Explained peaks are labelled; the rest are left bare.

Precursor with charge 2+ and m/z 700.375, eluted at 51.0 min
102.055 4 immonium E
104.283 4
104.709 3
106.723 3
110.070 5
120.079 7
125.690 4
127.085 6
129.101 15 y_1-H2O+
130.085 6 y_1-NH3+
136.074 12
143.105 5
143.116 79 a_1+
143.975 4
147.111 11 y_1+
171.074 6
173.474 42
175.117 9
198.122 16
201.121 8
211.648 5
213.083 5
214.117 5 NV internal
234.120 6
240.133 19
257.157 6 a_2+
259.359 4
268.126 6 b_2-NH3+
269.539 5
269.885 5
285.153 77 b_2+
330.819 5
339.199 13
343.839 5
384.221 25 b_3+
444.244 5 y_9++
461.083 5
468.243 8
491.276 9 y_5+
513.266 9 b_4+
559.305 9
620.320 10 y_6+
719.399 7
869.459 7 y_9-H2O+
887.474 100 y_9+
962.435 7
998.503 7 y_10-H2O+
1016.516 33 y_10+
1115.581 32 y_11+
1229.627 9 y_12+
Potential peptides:
* [+57.0215]-LNVEPAVETSGVK [80%]
Measured neutral mass: 1398.735 Da

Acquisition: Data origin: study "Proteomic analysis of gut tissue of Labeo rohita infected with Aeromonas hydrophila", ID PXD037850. The specimen is from Labeo rohita. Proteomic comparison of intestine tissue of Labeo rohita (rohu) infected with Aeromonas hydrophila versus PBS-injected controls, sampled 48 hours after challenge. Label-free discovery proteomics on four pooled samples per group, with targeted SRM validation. Recorded for this sample: material: intestine tissue; treatment: vehicle (PBS injection); time: 48 hours post infection. Enzymatic digestion was performed using trypsin. Setup: Orbitrap Fusion, HCD.